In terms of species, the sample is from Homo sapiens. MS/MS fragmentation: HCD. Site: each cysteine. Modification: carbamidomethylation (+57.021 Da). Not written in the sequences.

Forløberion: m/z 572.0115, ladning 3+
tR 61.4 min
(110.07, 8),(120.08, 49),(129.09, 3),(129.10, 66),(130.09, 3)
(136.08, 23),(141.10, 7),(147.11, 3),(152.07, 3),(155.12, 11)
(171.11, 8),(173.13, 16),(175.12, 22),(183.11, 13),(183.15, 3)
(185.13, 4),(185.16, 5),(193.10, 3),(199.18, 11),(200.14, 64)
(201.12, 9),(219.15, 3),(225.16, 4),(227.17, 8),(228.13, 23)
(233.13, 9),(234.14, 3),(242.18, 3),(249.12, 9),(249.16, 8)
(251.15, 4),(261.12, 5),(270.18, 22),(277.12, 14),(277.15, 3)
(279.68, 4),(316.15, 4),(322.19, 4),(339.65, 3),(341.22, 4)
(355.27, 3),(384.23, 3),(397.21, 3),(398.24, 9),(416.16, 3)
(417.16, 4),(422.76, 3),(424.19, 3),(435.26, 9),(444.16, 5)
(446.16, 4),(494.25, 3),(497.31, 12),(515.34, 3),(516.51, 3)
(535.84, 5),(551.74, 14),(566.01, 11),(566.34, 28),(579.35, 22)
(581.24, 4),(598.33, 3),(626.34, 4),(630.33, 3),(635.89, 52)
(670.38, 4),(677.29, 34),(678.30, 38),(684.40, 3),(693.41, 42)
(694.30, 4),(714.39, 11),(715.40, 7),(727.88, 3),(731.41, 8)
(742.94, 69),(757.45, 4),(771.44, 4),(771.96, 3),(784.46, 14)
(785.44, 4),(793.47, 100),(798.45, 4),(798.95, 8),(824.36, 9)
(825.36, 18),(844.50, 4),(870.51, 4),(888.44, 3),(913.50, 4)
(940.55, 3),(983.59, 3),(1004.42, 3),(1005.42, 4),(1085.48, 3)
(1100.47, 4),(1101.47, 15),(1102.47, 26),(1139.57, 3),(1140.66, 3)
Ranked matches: {"KTVDISLILSEAIRR": 0.99}
Formula: C75H136N22O23
Mass error: -1.3 ppm
Share of listed intensity explained: 36%
Backbone bonds with an ion: 11 of 14
Protein match: Phosphoribosyl pyrophosphate synthase-associated protein 1 (PRPSAP1, Q14558)
Protein positions: 324-338
Organism: Homo sapiens
Observed mass: 1713.013 Da
Fragment matches:
y1 175.12
y4 515.34
y6 731.41
y7 844.50
y7(2+) 422.76
y9(2+) 535.84
y10(2+) 579.35
y11(2+) 635.89
y12(2+) 693.41
y13(2+) 742.94
y14(2+) 793.47
b7 757.45
b8 870.51
y6-NH3 714.39
y8-NH3 940.55
y10-NH3 1140.66
y12-H2O(2+) 684.40
y14-H2O(2+) 784.46
parent-H2O(3+) 566.01
parent-NH3(3+) 566.34
int TVD 316.15